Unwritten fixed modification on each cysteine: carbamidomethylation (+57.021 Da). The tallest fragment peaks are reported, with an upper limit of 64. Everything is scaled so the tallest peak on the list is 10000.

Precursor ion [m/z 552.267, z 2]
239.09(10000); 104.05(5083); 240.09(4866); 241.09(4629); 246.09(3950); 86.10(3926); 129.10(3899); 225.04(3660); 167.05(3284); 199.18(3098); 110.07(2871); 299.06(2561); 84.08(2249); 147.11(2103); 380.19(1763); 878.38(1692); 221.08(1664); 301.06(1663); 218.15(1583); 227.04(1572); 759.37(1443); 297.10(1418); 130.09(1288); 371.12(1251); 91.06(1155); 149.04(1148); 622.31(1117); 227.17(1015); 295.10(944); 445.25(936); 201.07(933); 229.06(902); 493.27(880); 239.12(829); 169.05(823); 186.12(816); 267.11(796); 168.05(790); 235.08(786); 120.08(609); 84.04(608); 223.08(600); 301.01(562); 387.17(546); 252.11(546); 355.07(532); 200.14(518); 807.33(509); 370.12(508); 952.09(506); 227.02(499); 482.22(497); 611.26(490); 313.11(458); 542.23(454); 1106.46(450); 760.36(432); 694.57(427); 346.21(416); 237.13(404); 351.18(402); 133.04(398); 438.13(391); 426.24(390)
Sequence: MNVHEFQAK - 0.99
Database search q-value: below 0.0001 | From protein: Succinate--CoA ligase [ADP-forming] subunit beta (sucC, A0A0K2G945) | Protein positions: 1-9 | Taxon: Nitrospira moscoviensis
Matched peaks:
239.09(10000) = n/a; 104.05(5083) = imm M; 240.09(4866) = n/a; 241.09(4629) = n/a; 246.09(3950) = b2; 86.10(3926) = n/a; 129.10(3899) = y1-H2O; 225.04(3660) = n/a; 167.05(3284) = n/a; 199.18(3098) = n/a; 110.07(2871) = imm H; 299.06(2561) = n/a; 84.08(2249) = imm K-NH3; 147.11(2103) = y1; 380.19(1763) = y6++; 878.38(1692) = n/a; 221.08(1664) = n/a; 301.06(1663) = n/a; 218.15(1583) = y2; 227.04(1572) = n/a; 759.37(1443) = n/a; 297.10(1418) = n/a; 130.09(1288) = y1-NH3; 371.12(1251) = n/a; 91.06(1155) = n/a; 149.04(1148) = n/a; 622.31(1117) = y5; 227.17(1015) = n/a; 295.10(944) = n/a; 445.25(936) = n/a; 201.07(933) = n/a; 229.06(902) = b2-NH3; 493.27(880) = y4; 239.12(829) = n/a; 169.05(823) = n/a; 186.12(816) = n/a; 267.11(796) = n/a; 168.05(790) = n/a; 235.08(786) = n/a; 120.08(609) = imm F; 84.04(608) = imm E-H2O; 223.08(600) = n/a; 301.01(562) = n/a; 387.17(546) = n/a; 252.11(546) = n/a; 355.07(532) = n/a; 200.14(518) = y2-H2O; 807.33(509) = n/a; 370.12(508) = n/a; 952.09(506) = n/a; 227.02(499) = n/a; 482.22(497) = b4; 611.26(490) = b5; 313.11(458) = n/a; 542.23(454) = int. HEFQ; 1106.46(450) = n/a; 760.36(432) = n/a; 694.57(427) = n/a; 346.21(416) = y3; 237.13(404) = n/a; 351.18(402) = int. NVH; 133.04(398) = n/a; 438.13(391) = n/a; 426.24(390) = n/a

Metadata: Origin (species): Nitrospira moscoviensis. Sample details: run type: fraction series; strain: M-1; genome: NZ_CP011801.1; material: cells; medium: NOB mineral salts medium with nitrite; setting: membrane bioreactor, steady state; extract: soluble protein fraction, high pH reversed-phase fractionated; fraction: high pH fraction 8. Digestion was done with trypsin. Tandem mass spectra were obtained on Q Exactive.